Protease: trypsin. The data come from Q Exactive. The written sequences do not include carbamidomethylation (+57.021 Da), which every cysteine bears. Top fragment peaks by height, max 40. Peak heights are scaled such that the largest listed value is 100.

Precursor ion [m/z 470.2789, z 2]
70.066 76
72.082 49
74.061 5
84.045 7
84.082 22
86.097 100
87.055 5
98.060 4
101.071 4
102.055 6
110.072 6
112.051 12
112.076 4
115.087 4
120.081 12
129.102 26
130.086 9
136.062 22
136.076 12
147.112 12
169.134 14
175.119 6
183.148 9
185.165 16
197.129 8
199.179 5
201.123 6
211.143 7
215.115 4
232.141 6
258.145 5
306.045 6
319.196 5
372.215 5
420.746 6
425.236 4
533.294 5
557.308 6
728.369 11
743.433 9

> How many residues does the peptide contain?
Residue count: 9.

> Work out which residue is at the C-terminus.
K, that is, lysine.

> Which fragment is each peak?
147.11 y1 +K
319.20 y3 +AT
533.29 y5 +VD
743.43 y7 +PI
372.22 y7^2
420.75 y8^2 +P
197.13 b2 +VP
129.10 y1-H2O
130.09 y1-NH3
258.15 y5-H2O^2
169.13 a2
183.15 internal-PI-CO
211.14 internal-PI
425.24 internal-PIVD
70.07 imm. P
72.08 imm. V
74.06 imm. T
84.08 imm. K-NH3
86.10 imm. L/I

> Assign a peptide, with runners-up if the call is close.
VPPIVDATK - 95%

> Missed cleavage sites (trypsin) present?
None were missed.

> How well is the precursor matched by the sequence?
The theoretical value, m/z 470.2791, yields a relative error of -0.5 ppm.

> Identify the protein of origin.
Peptidase M20/M25/M40, putative (Tb06.28F21.350, Q581E8), residues 340 to 348.